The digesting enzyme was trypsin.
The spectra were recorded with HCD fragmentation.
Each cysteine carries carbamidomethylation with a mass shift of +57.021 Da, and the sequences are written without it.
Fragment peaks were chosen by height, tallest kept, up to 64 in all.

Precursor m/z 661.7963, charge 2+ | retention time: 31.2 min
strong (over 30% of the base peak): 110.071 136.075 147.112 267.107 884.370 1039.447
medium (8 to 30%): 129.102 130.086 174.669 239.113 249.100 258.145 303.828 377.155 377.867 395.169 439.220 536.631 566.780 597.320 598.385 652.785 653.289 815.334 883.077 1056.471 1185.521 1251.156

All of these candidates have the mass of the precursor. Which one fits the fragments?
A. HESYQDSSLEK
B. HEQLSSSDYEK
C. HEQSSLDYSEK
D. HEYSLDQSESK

Selected: B, HEQLSSSDYEK. Count the b and y ions that match: 4 for A, 8 for B, 5 for C and 4 for D.

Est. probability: 99%
Peak labels:
110.071 → imm H
129.102 → y1-H2O+
130.086 → y1-NH3+
136.075 → imm Y
147.112 → y1+
239.113 → a2+
249.100 → b2-H2O+
258.145 → y2-H2O+
267.107 → b2+
377.155 → b3-H2O+
395.169 → b3+
439.220 → y3+
652.785 → p-H2O++
653.289 → p-NH3++
815.334 → y7+
884.370 → b8+
1039.447 → y9-NH3+
1056.471 → y9+
1185.521 → y10+